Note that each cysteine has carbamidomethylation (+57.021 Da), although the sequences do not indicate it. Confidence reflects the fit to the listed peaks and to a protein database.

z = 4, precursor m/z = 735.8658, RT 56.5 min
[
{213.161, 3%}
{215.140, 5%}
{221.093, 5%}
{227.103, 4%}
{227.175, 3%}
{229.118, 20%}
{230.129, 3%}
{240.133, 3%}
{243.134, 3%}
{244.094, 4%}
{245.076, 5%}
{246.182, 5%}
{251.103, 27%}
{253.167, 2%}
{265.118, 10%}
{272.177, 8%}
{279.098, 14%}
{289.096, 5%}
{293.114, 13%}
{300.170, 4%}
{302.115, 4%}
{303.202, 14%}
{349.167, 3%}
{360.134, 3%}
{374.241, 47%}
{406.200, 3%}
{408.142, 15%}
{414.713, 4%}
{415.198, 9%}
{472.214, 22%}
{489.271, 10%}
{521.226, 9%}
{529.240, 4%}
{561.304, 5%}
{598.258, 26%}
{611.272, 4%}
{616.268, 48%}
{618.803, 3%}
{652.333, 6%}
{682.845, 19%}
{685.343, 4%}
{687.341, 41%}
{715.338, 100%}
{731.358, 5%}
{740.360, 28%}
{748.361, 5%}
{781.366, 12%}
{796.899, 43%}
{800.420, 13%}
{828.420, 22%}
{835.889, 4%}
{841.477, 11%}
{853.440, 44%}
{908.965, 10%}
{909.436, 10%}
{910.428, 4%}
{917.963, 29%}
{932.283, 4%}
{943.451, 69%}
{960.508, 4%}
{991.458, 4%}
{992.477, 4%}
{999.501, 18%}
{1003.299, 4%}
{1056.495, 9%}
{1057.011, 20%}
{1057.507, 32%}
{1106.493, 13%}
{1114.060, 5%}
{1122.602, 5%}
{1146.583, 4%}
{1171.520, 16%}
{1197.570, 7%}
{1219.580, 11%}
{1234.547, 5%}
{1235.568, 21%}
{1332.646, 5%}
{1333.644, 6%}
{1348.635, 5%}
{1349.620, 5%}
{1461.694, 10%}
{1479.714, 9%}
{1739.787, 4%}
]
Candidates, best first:
#1 RAEDGSVIDYELIDQDARELYDAGVK | firm, 99%
Elemental formula: C126H198N34O47 | Error: +6.5 ppm | Intensity explained: 81% | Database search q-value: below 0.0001 | From protein: Annexin A2 (Anxa2, P07356) | Position in protein: 179-204
Ions assigned:
213.16 VI internal
215.14 EL-CO internal
227.18 LI internal
229.12 ID internal
243.13 EL internal
244.09 DQ internal
245.08 ED internal
246.18 y2
251.10 DY-CO internal
265.12 b5^2+
279.10 DY internal
293.11 YE internal
303.20 y3
349.17 b7-H2O^2+
374.24 y4
406.20 b8-NH3^2+
408.14 DYE internal
414.71 b8^2+
472.21 b4
489.27 y5
521.23 IDYE internal
529.24 b5
561.30 y10^2+
598.26 b6-H2O
616.27 b6
618.80 y11^2+
652.33 y6
682.85 y12^2+
687.34 a7
715.34 b7
731.36 b13^2+
740.36 y13^2+
796.90 y14^2+
828.42 b8
853.44 y15^2+
908.97 y16-H2O^2+
909.44 y16-NH3^2+
910.43 b16^2+
917.96 y16^2+
943.45 b9
999.50 y17^2+
1057.01 y18^2+
1057.51 y18^2+ isotope
1106.49 b10
1219.58 y11-NH3
1235.57 b11
1348.64 b12
1479.71 y13
Probable co-eluting peptide: LWDFQGFECIR, charge 2, m/z 735.85; its peaks: b2 300.17, b3 415.20, y6 781.37, y8 1056.50, y9 1171.52

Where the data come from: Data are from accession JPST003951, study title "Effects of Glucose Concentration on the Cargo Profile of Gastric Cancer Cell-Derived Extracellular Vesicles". The sample analysed here came from Mus musculus. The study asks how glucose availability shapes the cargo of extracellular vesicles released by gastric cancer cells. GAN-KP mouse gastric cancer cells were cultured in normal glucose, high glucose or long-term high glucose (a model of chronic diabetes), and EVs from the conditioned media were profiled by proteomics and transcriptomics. The sample: strain: GAN-KP gastric cancer cells; material: extracellular vesicles from conditioned medium. Enzyme used for proteolysis: trypsin. Which instrument? Q Exactive.